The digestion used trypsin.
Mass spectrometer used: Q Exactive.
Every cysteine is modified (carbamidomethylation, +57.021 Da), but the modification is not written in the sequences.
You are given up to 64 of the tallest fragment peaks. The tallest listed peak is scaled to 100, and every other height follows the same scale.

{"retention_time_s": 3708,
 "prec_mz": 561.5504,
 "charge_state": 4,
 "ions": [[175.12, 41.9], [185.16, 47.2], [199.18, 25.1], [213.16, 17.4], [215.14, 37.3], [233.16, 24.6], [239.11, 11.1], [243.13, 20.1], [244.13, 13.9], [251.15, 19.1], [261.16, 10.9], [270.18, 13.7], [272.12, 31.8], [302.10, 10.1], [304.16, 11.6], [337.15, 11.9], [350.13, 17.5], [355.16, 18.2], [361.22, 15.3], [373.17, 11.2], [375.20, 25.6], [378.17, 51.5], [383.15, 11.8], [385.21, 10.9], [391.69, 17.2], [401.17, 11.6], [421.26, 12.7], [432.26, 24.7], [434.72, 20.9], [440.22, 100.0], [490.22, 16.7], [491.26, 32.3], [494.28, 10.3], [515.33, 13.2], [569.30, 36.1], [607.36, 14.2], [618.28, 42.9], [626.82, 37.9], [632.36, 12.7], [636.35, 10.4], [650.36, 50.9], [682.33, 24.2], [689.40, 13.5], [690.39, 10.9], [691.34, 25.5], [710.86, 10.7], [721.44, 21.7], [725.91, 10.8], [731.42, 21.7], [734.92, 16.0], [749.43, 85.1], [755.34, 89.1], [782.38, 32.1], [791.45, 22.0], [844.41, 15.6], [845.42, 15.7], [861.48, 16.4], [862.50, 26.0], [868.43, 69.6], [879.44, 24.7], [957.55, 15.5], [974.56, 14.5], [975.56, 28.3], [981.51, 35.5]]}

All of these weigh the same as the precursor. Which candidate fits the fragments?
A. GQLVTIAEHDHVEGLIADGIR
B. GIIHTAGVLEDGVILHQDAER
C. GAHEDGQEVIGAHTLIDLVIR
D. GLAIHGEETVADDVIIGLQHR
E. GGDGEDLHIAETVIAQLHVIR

B
b and y ions with a match: 1 for A, 18 for B, 1 for C, 1 for D and 1 for E.

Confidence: 99%
Fragment assignments:
175.12	y1
185.16	VL-CO internal
213.16	VL internal
215.14	LE-CO internal
239.11	HT internal
243.13	LE internal
251.15	IH internal
270.18	GVL internal
272.12	DGV internal
302.10	EDG internal
304.16	y2
375.20	y3
378.17	y6++
385.21	DGVI internal
401.17	EDGV internal
421.26	b4
434.72	y7++
490.22	y4
491.26	y8++
569.30	y10++
618.28	y5
626.82	y11++
632.36	b7-H2O
650.36	b7
682.33	y12-H2O++
691.34	y12++
721.44	a8
731.42	b8-H2O
749.43	b8
755.34	y6
862.50	b9
868.43	y7
981.51	y8